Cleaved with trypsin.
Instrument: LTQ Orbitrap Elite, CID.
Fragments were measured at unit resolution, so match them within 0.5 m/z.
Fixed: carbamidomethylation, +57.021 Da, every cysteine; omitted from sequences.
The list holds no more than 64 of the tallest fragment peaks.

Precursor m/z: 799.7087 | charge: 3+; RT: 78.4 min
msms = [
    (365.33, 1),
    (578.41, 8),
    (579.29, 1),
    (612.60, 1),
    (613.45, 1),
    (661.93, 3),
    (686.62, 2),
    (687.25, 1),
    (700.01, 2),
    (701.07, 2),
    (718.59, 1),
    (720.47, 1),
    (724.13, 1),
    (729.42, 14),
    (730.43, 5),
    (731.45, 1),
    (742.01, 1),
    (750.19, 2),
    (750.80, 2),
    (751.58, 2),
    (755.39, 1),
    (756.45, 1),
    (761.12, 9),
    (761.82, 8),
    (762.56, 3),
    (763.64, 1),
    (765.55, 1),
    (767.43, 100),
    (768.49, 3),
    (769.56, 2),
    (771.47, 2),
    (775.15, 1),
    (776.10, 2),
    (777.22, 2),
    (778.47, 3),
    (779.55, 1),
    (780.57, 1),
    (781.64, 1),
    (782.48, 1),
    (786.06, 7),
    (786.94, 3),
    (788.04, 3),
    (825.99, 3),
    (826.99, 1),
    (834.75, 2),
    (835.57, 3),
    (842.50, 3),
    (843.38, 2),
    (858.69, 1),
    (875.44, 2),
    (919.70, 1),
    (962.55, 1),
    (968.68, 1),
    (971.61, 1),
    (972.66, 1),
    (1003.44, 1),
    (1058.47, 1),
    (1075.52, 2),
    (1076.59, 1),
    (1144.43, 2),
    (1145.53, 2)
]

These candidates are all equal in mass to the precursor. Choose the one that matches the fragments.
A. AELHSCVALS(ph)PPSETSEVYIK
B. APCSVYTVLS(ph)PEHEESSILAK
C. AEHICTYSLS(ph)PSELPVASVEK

C, AEHICTYSLS(ph)PSELPVASVEK.

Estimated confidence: fairly confident
Explained peaks: 729.42 y7+, 842.50 y8+, 578.41 y11++, 761.82 y14++, 875.44 b7+, 778.47 b13++, 786.06 b14-H3PO4++, 825.99 b14-H2O++, 767.43 precursor-H3PO4+++, 730.43 y7+ isotope